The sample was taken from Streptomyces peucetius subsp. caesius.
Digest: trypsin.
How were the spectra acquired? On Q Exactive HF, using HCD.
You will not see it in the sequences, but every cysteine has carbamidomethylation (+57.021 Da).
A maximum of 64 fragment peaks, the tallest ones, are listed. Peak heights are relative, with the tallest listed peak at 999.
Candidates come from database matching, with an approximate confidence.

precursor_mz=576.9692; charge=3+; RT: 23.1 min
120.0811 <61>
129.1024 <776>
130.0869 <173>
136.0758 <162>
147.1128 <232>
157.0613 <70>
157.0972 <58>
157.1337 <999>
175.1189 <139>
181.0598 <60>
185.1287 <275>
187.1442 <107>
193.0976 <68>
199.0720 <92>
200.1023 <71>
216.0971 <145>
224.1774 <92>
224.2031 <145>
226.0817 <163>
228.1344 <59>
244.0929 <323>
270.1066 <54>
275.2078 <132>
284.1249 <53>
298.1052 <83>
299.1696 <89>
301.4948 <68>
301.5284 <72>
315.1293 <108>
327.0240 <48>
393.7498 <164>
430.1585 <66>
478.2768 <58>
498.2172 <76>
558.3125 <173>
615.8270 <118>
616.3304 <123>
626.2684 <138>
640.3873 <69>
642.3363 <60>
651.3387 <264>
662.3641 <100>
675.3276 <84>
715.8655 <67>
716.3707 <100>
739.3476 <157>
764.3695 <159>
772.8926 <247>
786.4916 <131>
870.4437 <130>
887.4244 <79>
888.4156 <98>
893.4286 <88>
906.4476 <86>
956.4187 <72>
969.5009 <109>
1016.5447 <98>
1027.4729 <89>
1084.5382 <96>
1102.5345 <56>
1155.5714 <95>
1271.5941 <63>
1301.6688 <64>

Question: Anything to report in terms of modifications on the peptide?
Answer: The answer is yes: deamidation on N9.

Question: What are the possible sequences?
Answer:
#1 ALNEADVDN(+0.98)NRGALKK: almost certain

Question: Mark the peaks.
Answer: {"157.1337": "a2", "129.1024": "y1-H2O", "244.0929": "int NE", "185.1287": "b2", "651.3387": "y12++", "772.8926": "y14++", "147.1128": "y1", "558.3125": "y10++", "130.0869": "y1-NH3", "393.7498": "y7++", "226.0817": "int NE-H2O", "764.3695": "y14-NH3++", "216.0971": "int NE-CO", "275.2078": "y2", "786.4916": "y7", "616.3304": "y11++ 13C", "615.8270": "y11++", "315.1293": "int NEA", "716.3707": "y13++ 13C", "1016.5447": "y9", "299.1696": "b3", "715.8655": "y13++", "430.1585": "int NEAD", "1301.6688": "y12", "642.3363": "y12-H2O++", "228.1344": "int LN"}

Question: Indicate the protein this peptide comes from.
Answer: Small ribosomal subunit protein uS9 (rpsI, A0ABY6IA84), residues 125 to 140.

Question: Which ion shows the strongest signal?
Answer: Identity of m/z 157.1337: a2 - the first 2 residues (AL), charge 1+, minus CO.